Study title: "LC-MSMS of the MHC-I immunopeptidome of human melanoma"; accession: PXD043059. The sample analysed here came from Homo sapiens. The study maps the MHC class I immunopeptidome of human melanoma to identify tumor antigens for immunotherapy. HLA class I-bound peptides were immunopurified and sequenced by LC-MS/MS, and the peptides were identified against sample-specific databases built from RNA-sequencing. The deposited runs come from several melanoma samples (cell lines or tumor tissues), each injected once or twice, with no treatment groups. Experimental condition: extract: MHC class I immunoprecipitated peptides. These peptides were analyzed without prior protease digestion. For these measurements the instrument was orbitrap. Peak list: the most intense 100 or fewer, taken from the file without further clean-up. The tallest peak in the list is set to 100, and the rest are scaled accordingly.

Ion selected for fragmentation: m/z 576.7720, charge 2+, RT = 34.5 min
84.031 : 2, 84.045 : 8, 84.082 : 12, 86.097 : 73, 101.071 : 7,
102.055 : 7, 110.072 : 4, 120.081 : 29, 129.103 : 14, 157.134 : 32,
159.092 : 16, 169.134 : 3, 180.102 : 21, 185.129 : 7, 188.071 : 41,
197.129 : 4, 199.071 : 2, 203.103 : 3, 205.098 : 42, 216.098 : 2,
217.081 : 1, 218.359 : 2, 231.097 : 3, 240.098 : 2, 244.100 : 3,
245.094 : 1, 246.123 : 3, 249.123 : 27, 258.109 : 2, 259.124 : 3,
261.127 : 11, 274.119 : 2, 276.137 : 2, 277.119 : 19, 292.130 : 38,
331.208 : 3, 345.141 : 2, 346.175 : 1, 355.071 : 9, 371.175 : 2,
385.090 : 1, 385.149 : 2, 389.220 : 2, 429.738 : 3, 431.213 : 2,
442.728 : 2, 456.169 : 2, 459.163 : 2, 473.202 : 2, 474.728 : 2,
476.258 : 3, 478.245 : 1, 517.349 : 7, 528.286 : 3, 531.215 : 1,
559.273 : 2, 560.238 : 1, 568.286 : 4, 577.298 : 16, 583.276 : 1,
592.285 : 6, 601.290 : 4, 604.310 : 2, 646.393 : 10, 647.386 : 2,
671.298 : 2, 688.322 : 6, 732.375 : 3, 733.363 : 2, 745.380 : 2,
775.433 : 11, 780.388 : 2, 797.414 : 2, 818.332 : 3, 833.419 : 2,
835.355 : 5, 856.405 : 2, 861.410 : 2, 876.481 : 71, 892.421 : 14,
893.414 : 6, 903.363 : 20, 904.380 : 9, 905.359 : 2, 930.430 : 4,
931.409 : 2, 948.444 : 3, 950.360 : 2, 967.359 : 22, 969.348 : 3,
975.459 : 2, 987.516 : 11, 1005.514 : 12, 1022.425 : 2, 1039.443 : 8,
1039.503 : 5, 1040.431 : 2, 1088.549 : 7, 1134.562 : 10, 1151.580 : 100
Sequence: IM[Oxidation]KSQQESW
Conf.: near certain
Modifications: oxidation on M2
Precursor mass error: +1.2 ppm
Cleavages seen: 8 of 8
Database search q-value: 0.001
Protein's organism: Homo sapiens
Fragment matches:
84.045  immonium E-H2O
84.082  immonium K-NH3
86.097  immonium L/I
101.071  immonium Q
102.055  immonium E
159.092  immonium W
197.129  b2-CH4SO
205.098  y1
261.127  b2
274.119  y2-H2O
292.130  y2
345.141  internal QES
389.220  b3
431.213  b7++
473.202  internal SQQE
474.728  b8++
476.258  b4
531.215  y4-H2O
604.310  b5
732.375  b6
797.414  b7-CH4SO
833.419  a7
861.410  b7
892.421  y7
930.430  b8-H2O
931.409  b8-NH3
948.444  b8
975.459  y8-CH4SO
1022.425  y8-NH3
1039.443  y8